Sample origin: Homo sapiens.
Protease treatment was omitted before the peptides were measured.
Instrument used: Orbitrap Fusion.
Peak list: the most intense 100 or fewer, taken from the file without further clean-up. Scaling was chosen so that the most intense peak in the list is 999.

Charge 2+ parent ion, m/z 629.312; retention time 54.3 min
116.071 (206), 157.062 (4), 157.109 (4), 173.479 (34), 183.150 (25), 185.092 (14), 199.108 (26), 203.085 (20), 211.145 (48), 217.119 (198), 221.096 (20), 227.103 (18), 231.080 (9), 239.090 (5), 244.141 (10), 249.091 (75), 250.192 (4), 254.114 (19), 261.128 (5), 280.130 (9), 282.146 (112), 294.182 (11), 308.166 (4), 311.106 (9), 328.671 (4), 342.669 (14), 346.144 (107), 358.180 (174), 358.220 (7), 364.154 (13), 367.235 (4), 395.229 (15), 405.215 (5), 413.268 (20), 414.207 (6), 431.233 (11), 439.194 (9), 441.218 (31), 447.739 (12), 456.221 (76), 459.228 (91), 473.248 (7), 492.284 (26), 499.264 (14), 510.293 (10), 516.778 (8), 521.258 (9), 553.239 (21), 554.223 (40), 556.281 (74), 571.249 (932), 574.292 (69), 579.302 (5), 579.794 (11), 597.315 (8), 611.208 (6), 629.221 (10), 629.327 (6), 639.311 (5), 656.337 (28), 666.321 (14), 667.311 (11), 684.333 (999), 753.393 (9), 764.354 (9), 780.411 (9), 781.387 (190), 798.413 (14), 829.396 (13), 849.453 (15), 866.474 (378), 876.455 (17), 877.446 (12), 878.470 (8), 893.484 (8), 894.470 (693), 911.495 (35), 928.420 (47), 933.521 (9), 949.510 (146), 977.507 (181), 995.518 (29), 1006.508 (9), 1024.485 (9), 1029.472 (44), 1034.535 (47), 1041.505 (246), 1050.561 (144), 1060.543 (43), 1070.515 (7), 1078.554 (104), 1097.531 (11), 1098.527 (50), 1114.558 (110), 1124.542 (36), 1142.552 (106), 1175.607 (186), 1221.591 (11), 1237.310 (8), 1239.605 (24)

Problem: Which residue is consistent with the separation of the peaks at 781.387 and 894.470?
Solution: A residue mass of 113.084, that of leucine or isoleucine (L/I), matches the observed gap of 113.083.

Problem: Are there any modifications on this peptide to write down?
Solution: Reportable modification: yes; oxidation on M9.

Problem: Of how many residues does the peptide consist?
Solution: Peptide length = 11 residues.

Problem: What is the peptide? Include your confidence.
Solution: RSPDDIPLM[+15.9949]TP, 0.99

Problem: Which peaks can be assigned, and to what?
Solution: 116.071 is y1 +P | 217.119 is y2 +T | 364.154 is y3 +M[+15.9949] | 574.292 is y5 +PL | 244.141 is b2 +RS | 456.221 is b4 +PD | 571.249 is b5 +D | 684.333 is b6 +I | 342.669 is b6++ | 781.387 is b7 +P | 894.470 is b8 +L | 447.739 is b8++ | 1041.505 is b9 +M[+15.9949] | 521.258 is b9++ | 1142.552 is b10 +T | 199.108 is y2-H2O | 346.144 is y3-H2O | 459.228 is y4-H2O | 510.293 is y5-CH4SO | 556.281 is y5-H2O | 439.194 is b4-NH3 | 553.239 is b5-H2O | 554.223 is b5-NH3 | 666.321 is b6-H2O | 667.311 is b6-NH3 | 764.354 is b7-NH3 | 876.455 is b8-H2O | 877.446 is b8-NH3 | 977.507 is b9-CH4SO | 1024.485 is b9-NH3 | 1078.554 is b10-CH4SO | 1124.542 is b10-H2O | 656.337 is a6 | 753.393 is a7 | 866.474 is a8 | 1114.558 is a10 | 597.315 is prec-CH4SO++ | 183.150 is IP-CO internal | 185.092 is SP internal | 211.145 is IP internal | 221.096 is M[+15.9949]T-CO internal | 231.080 is M[+15.9949]T-H2O internal | 249.091 is M[+15.9949]T internal | 261.128 is LM[+15.9949] internal | 358.180 is PLM[+15.9949] internal

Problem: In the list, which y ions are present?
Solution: y1, y2, y3 and y5.

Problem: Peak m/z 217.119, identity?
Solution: The m/z 217.119 peak is y2, meaning the last 2 residues (TP), charge 1+.

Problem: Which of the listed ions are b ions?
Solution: b2, b4, b5, b6, b7, b8, b9 and b10.